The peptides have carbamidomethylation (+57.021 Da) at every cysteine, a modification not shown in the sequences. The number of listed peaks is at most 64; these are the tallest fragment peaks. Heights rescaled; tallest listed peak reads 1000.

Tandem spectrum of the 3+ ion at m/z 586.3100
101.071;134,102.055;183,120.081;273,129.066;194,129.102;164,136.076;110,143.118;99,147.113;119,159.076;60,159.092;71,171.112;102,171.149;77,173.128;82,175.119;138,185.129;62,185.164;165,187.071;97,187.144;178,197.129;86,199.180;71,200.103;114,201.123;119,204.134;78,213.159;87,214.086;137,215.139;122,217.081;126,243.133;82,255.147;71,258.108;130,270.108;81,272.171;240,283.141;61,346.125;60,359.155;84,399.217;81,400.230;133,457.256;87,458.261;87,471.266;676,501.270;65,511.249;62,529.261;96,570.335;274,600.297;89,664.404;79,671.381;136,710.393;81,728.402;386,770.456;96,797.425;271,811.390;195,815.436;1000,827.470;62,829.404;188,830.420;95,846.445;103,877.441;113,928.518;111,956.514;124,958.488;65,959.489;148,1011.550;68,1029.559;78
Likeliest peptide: AGETGLAQTISGTVAQPR, favoured / AGETGIAQTISGTVAQPR, outside chance
Observed mass: 1755.908 Da
Explained peaks (top candidate):
101.071;134 (a2),102.055;183 (Imm-E),120.081;273 (?),129.066;194 (b2),129.102;164 (?),136.076;110 (?),143.118;99 (internal GL-CO),147.113;119 (?),159.076;60 (internal TG),159.092;71 (?),171.112;102 (internal GL),171.149;77 (?),173.128;82 (internal IS-CO),175.119;138 (y1),185.129;62 (internal LA),185.164;165 (?),187.071;97 (internal GE),187.144;178 (internal TI-CO),197.129;86 (internal TI-H2O),199.180;71 (?),200.103;114 (internal AQ),201.123;119 (internal IS),204.134;78 (?),213.159;87 (?),214.086;137 (?),215.139;122 (internal TI),217.081;126 (?),243.133;82 (?),255.147;71 (y2-NH3),258.108;130 (b3),270.108;81 (?),272.171;240 (y2),283.141;61 (?),346.125;60 (?),359.155;84 (b4),399.217;81 (y8-H2O++),400.230;133 (y3),457.256;87 (?),458.261;87 (?),471.266;676 (y4),501.270;65 (a6),511.249;62 (b6-H2O),529.261;96 (b6),570.335;274 (y5),600.297;89 (b7),664.404;79 (?),671.381;136 (y6),710.393;81 (y7-H2O),728.402;386 (y7),770.456;96 (?),797.425;271 (y8-H2O),811.390;195 (b9-H2O),815.436;1000 (y8),827.470;62 (?),829.404;188 (b9),830.420;95 (?),846.445;103 (?),877.441;113 (?),928.518;111 (y9),956.514;124 (?),958.488;65 (?),959.489;148 (?),1011.550;68 (y10-H2O),1029.559;78 (y10)

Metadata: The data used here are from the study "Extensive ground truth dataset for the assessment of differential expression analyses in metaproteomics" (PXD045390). For digestion, trypsin was used. MS/MS on Orbitrap Exploris 480, fragmentation by HCD.